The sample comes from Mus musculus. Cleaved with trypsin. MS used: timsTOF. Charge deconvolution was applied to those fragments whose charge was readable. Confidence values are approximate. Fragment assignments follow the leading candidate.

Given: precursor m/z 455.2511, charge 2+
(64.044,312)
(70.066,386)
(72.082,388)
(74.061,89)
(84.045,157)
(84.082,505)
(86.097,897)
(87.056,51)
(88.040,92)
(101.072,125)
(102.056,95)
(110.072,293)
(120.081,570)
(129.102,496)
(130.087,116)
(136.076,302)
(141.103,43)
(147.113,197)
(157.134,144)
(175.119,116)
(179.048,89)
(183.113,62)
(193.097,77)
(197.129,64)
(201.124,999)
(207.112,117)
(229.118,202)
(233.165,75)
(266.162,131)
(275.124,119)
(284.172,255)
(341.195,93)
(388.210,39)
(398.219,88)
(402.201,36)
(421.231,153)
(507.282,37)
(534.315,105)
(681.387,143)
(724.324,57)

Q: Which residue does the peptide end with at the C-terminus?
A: Lysine, written K.

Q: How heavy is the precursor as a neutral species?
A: 908.488 Da, calculated as (m/z − 1.00728) × 2.

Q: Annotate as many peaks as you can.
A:
147.113	y1 +K
284.172	y2 +H
421.231	y3 +H
534.315	y4 +L
681.387	y5 +F
341.195	y5 2+
229.118	b2 +DL
129.102	y1-H2O
130.087	y1-NH3
266.162	y2-H2O
88.040	a1
201.124	a2
275.124	internal HH
388.210	internal LHH
398.219	internal FLH
84.082	Imm-K-NH3
86.097	Imm-L/I
110.072	Imm-H
120.081	Imm-F

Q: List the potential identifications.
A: DLFLHHK (99%)

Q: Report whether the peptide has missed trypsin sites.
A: None present.

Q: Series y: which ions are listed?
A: y1, y2, y3, y4 and y5.